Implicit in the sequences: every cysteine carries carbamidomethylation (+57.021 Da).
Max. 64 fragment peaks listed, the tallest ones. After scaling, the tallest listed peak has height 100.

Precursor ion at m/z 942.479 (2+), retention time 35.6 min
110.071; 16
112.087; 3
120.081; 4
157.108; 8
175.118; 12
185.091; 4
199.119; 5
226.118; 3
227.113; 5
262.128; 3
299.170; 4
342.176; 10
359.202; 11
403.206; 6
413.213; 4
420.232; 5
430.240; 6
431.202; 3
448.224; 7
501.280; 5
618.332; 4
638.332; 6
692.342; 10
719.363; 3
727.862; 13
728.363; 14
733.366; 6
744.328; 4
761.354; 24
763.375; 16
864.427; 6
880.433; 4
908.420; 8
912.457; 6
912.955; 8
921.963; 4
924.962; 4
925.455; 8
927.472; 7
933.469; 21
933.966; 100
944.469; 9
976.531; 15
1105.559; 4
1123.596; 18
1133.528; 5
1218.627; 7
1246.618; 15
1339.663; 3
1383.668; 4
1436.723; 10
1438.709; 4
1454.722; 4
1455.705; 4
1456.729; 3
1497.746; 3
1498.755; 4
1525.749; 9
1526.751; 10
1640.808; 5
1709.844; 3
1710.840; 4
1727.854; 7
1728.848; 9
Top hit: RSGFPSEFPGALHAAPSR
Conf.: 99%
Mods: none
Share of listed intensity explained: 84%
Bond coverage: 12 of 17
Neutral mass: 1882.943 Da
Peak annotations:
* 933.966 = parent-NH3 2+
* 761.354 = b7
* 933.469 = parent-H2O 2+
* 1123.596 = y11
* 763.375 = b15 2+
* 110.071 = Imm-H
* 976.531 = y10
* 1246.618 = b12
* 728.363 = b14 2+ 13C
* 727.862 = b14 2+
* 175.118 = y1
* 359.202 = y3
* 1436.723 = y14
* 342.176 = y3-NH3
* 692.342 = b13 2+
* 1526.751 = b15 13C
* 1728.848 = y17 13C
* 1525.749 = b15
* 908.420 = b8
* 157.108 = y1-H2O
* 1218.627 = a12
* 1727.854 = y17
* 448.224 = b4
* 638.332 = y6
* 864.427 = y17 2+
* 430.240 = y4
* 501.280 = y5
* 420.232 = a4
* 1133.528 = b11
* 227.113 = b2-NH3
* 1640.808 = y16
* 1454.722 = b14
* 1498.755 = a15 13C
* 185.091 = int. PS
* 1383.668 = b13
* 744.328 = b7-NH3
* 880.433 = a8
* 120.081 = Imm-F
* 1710.840 = y17-NH3
* 413.213 = y4-NH3
* 1497.746 = a15
* 431.202 = b4-NH3
* 226.118 = int. PGA
* 1339.663 = y13
* 112.087 = Imm-R-NH3
* 1709.844 = b17

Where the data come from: The sample was prepared from Homo sapiens. Fragmentation method: HCD.